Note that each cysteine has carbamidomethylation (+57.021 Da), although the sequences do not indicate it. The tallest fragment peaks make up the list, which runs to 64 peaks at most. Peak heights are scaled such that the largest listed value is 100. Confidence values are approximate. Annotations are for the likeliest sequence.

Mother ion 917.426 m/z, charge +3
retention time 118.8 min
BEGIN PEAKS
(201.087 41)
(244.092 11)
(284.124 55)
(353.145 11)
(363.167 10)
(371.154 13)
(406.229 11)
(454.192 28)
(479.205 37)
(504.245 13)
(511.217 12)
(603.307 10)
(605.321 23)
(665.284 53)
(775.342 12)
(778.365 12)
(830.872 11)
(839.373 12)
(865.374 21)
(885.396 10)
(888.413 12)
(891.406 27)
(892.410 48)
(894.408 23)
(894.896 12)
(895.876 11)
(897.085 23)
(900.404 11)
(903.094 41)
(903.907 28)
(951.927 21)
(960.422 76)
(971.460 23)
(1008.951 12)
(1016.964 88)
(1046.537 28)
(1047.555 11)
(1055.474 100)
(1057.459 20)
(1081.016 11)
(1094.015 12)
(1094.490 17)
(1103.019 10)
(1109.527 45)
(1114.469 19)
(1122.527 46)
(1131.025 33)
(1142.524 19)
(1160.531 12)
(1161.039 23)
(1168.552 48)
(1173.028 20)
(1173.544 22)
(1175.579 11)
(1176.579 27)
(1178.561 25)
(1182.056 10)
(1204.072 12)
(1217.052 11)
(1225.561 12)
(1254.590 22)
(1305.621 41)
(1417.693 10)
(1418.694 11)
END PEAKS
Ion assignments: y4 at 479.205 | y5 at 665.284 | y6 at 778.365 | y7 at 892.410 | y8 at 1055.474 | y9 at 1168.552 | y10 at 1305.621 | y13^2+ at 839.373 | y15^2+ at 960.422 | y16^2+ at 1016.964 | y17^2+ at 1081.016 | y18^2+ at 1109.527 | b2 at 244.092 | y13-NH3^2+ at 830.872 | y14-H2O^2+ at 894.408 | y14-NH3^2+ at 894.896 | y15-NH3^2+ at 951.927
Putative peptide: [Carbamyl]-EATSTGKLNQENEHIYNLWCSGR, probability 0.95
Formula: C115H176N36O41S
Explained intensity: 42%
From protein: PAT complex subunit CCDC47 (CCDC47, Q96A33)
Location: 190-212
Species: Homo sapiens
Observed mass: 2749.256 Da
Residues whose order the peaks leave open: E1-A2, T3-T5, N9-Q10, E11-E13, C20-R23

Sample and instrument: The sample was prepared from Homo sapiens. Sample details: strain: LoVo. The peptides result from digestion with trypsin. Ions fragmented via HCD.